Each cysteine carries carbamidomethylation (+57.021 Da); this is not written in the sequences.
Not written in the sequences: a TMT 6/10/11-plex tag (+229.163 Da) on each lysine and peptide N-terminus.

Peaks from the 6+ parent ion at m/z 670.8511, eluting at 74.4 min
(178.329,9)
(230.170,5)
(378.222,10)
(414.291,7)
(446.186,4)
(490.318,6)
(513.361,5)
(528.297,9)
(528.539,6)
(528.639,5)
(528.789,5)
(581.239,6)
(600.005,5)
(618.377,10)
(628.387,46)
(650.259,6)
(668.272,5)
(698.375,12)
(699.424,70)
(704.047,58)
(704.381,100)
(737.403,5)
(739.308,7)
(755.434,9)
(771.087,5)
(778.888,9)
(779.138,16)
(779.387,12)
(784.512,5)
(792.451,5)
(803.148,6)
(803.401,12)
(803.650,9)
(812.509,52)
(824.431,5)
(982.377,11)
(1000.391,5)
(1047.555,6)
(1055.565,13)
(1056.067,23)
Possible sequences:
* AIVDALPPPCESACTVPTDVDKWFHHQKN | 0.90
Formula: C171[13C]12H282N43[15N]3O51S2
Calculated mass: 4019.0642 Da
Precursor mass error: -0.3 ppm
Cleavages seen: 9 of 28
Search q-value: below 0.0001
Source protein: Inorganic pyrophosphatase (PPA1, Q15181)
Position in protein: 261-289
Neutral mass: 4019.063 Da
Order not shown by the fragments: A1-I2, P7-V16, P17-H25, K28-N29
Interpreted peaks:
490.318: y2
618.377: y3
755.434: y4
378.222: y4^2
1055.565: y13^2
704.047: y13^3
414.291: b2
513.361: b3
628.387: b4
699.424: b5
812.509: b6
784.512: a6
581.239: PPPCE internal
668.272: PPPCES internal
230.170: tag ion
704.381: y13^3+i
1056.067: y13^2+i

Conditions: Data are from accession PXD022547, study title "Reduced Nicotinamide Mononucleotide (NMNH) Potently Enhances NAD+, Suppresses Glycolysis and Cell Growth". Sample organism: Homo sapiens. The sample: material: cultured cells. The digesting enzyme was trypsin. Which instrument and fragmentation? Orbitrap Fusion Lumos and HCD.